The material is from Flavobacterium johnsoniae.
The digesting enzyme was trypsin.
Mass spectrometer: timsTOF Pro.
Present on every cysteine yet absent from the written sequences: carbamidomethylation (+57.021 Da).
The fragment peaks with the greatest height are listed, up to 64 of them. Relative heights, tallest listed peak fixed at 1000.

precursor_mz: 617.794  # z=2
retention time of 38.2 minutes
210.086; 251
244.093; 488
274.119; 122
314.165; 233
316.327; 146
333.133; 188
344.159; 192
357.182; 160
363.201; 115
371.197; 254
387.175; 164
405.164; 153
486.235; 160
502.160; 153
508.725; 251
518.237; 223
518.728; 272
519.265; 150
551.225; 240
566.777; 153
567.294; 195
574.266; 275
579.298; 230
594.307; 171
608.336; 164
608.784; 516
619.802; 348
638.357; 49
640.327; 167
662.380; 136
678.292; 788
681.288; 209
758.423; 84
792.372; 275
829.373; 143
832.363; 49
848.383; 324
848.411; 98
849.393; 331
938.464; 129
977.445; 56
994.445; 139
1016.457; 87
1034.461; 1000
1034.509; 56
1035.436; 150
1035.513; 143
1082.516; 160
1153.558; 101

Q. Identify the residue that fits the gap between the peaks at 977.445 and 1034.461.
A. gap=57.016; residue=glycine (G); residue mass=57.021

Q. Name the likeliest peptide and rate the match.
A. SLGEGIQEMDR
How sure: 99%

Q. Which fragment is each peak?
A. 678.292 is y5 | 848.383 is y7 +GI | 977.445 is y8 +E | 1034.461 is y9 +G | 574.266 is y10^2 +L | 1016.457 is y9-H2O | 508.725 is y9-H2O^2 | 608.784 is precursor-H2O^2 | 244.093 is internal-GEG | 371.197 is internal-IQE | 849.393 is y7 iso1

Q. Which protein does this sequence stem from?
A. Hydrophobic/amphiphilic exporter-1, HAE1 family/multidrug efflux pump (SAMN05444388_11042, A0A1M5SLD0), residues 817 to 827.

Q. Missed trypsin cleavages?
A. No.